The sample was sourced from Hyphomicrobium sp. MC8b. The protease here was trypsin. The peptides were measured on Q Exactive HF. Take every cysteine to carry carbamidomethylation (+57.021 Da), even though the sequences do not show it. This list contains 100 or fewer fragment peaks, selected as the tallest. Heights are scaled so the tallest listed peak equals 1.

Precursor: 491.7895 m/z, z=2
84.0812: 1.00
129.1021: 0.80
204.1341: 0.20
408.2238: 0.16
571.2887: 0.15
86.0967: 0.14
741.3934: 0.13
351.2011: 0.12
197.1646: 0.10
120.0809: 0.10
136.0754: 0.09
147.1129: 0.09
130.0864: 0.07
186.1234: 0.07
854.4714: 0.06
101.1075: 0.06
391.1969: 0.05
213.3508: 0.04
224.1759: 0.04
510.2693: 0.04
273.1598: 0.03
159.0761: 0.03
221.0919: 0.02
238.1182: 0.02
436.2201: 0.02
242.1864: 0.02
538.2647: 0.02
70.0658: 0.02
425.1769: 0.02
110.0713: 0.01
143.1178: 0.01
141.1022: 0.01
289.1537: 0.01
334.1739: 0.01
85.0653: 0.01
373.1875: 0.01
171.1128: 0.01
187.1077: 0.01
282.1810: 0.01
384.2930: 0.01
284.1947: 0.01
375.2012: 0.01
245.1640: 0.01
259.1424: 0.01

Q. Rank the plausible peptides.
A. KLGIYGFGK (99%)

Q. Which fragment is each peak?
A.
84.0812 → imm. K-NH3
86.0967 → imm. L/I
101.1075 → a1
120.0809 → imm. F
129.1021 → y1-H2O
130.0864 → y1-NH3
136.0754 → imm. Y
147.1129 → y1
186.1234 → y2-H2O
187.1077 → y2-NH3
204.1341 → y2
224.1759 → b2-H2O
242.1864 → b2
282.1810 → b3-NH3
284.1947 → internal LGI
334.1739 → y3-NH3
351.2011 → y3
391.1969 → y4-NH3
408.2238 → y4
571.2887 → y5
741.3934 → y7
854.4714 → y8